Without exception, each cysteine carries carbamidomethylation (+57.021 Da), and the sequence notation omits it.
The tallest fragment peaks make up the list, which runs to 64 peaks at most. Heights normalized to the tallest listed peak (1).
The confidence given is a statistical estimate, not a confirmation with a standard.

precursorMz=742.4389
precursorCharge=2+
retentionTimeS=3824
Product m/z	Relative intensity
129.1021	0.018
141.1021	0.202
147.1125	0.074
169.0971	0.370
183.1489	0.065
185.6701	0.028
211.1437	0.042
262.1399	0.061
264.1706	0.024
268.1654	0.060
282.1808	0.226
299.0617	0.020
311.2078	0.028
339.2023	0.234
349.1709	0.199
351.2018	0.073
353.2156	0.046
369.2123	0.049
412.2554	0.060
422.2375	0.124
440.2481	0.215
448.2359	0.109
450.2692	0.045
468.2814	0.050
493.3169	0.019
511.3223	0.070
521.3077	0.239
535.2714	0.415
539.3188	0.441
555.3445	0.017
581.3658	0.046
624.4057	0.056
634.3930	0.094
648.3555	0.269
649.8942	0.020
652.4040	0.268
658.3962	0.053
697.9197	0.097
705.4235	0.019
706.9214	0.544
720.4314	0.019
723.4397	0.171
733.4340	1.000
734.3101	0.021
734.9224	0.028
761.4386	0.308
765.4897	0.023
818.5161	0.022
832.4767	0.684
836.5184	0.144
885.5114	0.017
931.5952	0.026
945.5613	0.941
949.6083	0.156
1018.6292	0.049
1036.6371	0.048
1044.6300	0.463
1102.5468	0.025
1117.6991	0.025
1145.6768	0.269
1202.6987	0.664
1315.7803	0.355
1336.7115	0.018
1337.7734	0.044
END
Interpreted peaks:
733.4340 prec-H2O 2+
945.5613 y9
832.4767 y8
1202.6987 y12
706.9214 y14 2+
1044.6300 y10
539.3188 b6
535.2714 y5
169.0971 b2
1315.7803 y13
761.4386 y7
648.3555 y6
1145.6768 y11
652.4040 b7
521.3077 b6-H2O
339.2023 b4
282.1808 b3
440.2481 b5
141.1021 a2
349.1709 y3
723.4397 b8
949.6083 b10
836.5184 b9
422.2375 b5-H2O
448.2359 y4
697.9197 y14-H2O 2+
634.3930 b7-H2O
147.1125 y1
511.3223 a6
183.1489 int. PL-CO
262.1399 y2
412.2554 a5
268.1654 int. PLG
624.4057 a7
658.3962 y13 2+
468.2814 int. PLGTV
369.2123 int. PLGT
1018.6292 b11-H2O
1036.6371 b11
581.3658 int. PLGTVI
1337.7734 b14
211.1437 int. PL
311.2078 a4
931.5952 b10-H2O
1117.6991 b12-H2O
264.1706 b3-H2O
818.5161 b9-H2O
705.4235 b8-H2O
129.1021 y1-H2O
Ranked matches: {"APLGTVIALISVSDK": 0.99}
Mods: none; Calculated mass: 1482.8657 Da; Precursor mass error: -1.7 ppm; Share of listed intensity explained: 96%; Source protein: Protocadherin alpha-4 (PCDHA4, Q9UN74); Residues: 363-377; Organism: Homo sapiens; Order taken from the database: none

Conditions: The sample comes from Homo sapiens. Note that fragmentation was by HCD.